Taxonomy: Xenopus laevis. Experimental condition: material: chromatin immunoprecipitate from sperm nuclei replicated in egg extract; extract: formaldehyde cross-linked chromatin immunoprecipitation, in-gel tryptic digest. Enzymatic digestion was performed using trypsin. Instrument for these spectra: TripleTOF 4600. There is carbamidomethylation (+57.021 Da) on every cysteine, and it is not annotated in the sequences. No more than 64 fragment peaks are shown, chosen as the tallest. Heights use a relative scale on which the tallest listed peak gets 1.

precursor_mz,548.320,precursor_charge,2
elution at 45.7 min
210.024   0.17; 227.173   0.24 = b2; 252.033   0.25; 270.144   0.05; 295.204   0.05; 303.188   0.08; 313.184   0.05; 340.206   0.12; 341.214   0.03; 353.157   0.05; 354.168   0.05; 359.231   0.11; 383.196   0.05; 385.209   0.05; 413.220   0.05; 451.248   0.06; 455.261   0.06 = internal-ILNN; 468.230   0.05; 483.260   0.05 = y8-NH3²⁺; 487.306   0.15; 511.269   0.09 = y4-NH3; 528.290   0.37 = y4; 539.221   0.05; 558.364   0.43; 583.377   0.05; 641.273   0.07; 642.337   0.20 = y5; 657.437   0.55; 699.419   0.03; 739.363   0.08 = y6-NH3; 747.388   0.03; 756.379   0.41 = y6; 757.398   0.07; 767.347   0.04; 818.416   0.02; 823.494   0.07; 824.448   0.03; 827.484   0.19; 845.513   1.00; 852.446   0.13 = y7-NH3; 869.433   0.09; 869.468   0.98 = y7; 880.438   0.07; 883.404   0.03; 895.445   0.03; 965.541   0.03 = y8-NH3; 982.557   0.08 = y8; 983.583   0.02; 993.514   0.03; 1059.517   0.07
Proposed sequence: IILNNPQQR, probability 99%
Intensity explained: 38%
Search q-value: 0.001
Protein match: Enoyl-CoA hydratase domain-containing protein 3, mitochondrial (echdc3, A9JS71)
Measured neutral mass: 1094.625 Da